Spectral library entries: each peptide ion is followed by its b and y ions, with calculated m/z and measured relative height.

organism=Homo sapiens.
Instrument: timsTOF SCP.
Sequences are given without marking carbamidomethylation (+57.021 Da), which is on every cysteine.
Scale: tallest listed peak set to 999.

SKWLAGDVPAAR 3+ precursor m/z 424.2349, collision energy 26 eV
m=216.134;h=144 b2
m=246.156;h=169 y2
m=257.161;h=191 y5++
m=317.193;h=741 y3
m=343.185;h=247 y7++
m=402.214;h=147 b3
m=414.246;h=999 y4
m=513.314;h=308 y5
m=515.298;h=111 b4
m=528.285;h=130 y10++
m=586.335;h=194 b5
m=628.341;h=89 y6
m=643.356;h=155 b6
m=685.363;h=122 y7
m=756.400;h=136 y8
m=758.383;h=244 b7
m=869.484;h=175 y9

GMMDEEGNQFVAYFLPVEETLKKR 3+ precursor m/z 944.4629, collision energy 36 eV
m=320.110;h=543 b3
m=435.137;h=760 b4
m=550.327;h=619 y9++
m=606.869;h=554 y10++
m=645.441;h=673 y5
m=680.403;h=402 y11++
m=693.222;h=467 b6
m=761.935;h=782 y12++
m=864.286;h=391 b8
m=984.551;h=999 y16++
m=1099.647;h=619 y9

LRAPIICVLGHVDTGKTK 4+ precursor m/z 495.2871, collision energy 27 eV
m=270.192;h=482 b2
m=341.230;h=482 b3
m=433.277;h=202 y4
m=438.282;h=491 b4
m=462.278;h=885 b8++
m=471.754;h=517 y9++
m=528.296;h=999 y10++
m=534.325;h=710 y5
m=551.366;h=552 b5
m=577.830;h=675 y11++
m=649.352;h=421 y6
m=657.845;h=377 y12++
m=664.450;h=622 b6
m=714.387;h=710 y13++
m=748.420;h=482 y7
m=819.456;h=929 y15++
m=885.479;h=219 y8